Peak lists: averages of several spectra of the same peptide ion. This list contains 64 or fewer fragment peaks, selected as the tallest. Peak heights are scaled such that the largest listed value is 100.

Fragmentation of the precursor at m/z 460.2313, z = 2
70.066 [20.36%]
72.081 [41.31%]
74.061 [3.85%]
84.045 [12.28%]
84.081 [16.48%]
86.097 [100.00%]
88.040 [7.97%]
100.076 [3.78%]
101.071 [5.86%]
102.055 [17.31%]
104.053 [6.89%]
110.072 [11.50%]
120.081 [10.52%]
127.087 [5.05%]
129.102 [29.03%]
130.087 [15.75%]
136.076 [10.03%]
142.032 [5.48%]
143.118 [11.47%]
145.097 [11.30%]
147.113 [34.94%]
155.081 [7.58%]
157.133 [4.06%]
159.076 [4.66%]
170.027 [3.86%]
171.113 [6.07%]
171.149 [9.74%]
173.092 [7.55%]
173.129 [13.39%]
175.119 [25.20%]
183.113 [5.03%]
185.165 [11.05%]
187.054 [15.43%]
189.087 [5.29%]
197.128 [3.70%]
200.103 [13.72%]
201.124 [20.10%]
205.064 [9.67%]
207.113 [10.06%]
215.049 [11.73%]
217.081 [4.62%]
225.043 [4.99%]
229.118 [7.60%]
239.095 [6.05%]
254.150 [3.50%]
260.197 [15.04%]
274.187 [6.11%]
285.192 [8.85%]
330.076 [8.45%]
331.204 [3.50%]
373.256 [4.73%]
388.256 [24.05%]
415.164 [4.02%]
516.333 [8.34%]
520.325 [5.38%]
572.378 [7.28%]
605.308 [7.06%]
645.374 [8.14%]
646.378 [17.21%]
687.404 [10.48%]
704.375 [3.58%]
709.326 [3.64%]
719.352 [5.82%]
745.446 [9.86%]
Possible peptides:
* ECDLAGAIK [very high, 99%]
Modified residues: none; Elemental formula: C38H66N10O14S; Calculated mass: 918.4481 Da; Explained intensity: 44%; Protein match: Glucose-6-phosphate isomerase (pgi, P0A6T1); Location: 72-80; Residues the ladder does not order: E1-C2, L4-A5, G6-A7
Fragment ions: {"imm E-H2O": 84.045, "imm K-NH3": 84.081, "imm L/I": 86.097, "imm D": 88.040, "a1+": 102.055, "y1-H2O+": 129.102, "y1-NH3+": 130.087, "y1+": 147.113, "internal AGA": 200.103, "a2+": 205.064, "b2-H2O+": 215.049, "y2+": 260.197, "b3-H2O+": 330.076, "y4+": 388.256, "y6+": 572.378, "y7+": 687.404}

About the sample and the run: Species of origin: Escherichia coli. Precursors were fragmented using HCD.